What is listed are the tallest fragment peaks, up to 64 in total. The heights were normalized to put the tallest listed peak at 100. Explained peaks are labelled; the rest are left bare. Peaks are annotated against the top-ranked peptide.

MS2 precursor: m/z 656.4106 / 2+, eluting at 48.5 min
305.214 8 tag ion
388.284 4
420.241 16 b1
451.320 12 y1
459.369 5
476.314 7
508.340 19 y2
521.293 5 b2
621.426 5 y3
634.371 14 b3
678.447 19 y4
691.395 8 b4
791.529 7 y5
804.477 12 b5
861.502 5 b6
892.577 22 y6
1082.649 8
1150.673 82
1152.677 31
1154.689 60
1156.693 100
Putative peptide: [TMTpro]-DTLGIGK[TMTpro] [50%]; alternatively [TMTpro]-DTLGLGK[TMTpro] [50%]

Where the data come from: The biological material was derived from Homo sapiens. The protease here was trypsin. MS instrument: Q Exactive.